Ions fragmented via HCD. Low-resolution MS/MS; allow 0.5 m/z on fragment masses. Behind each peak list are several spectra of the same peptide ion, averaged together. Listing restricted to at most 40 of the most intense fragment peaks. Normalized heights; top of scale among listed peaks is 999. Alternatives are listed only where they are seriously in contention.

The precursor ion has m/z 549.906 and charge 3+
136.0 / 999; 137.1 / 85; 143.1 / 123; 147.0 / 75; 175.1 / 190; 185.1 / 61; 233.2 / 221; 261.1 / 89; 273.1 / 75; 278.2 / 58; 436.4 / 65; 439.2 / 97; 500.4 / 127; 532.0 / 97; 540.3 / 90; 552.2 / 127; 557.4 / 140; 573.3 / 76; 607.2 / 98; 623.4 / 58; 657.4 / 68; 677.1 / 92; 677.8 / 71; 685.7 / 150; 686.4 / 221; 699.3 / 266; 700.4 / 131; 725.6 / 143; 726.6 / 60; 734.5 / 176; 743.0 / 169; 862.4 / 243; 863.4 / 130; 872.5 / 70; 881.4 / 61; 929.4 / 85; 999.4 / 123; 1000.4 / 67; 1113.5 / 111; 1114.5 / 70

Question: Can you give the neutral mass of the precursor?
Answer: From (m/z − 1.00728) × 3 we get 1646.696 Da.

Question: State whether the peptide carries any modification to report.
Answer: Yes; methylthio (MMTS) blocking on C11.

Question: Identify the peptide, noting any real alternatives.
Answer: YNGTVNHYFLC(mmts)DR, probability 99%

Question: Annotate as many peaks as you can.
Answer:
  175.1 y1
  439.2 y3
  552.2 y4
  699.3 y5
  862.4 y6
  999.4 y7
  500.4 y7^2+
  1113.5 y8
  557.4 y8^2+
  607.2 y9^2+
  657.4 y10^2+
  685.7 y11^2+
  743.0 y12^2+
  278.2 b2
  436.4 b4
  273.1 y2-NH3
  261.1 b2-NH3
  136.0 immonium Y
  700.4 y5 M+1
  863.4 y6 M+1
  1000.4 y7 M+1
  1114.5 y8 M+1

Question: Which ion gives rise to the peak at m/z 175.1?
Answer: m/z 175.1 is labelled y1, which refers to the last residue (R), charge 1+.

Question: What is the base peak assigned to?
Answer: The ion at m/z 136.0 is immonium Y, corresponding to the immonium ion of tyrosine.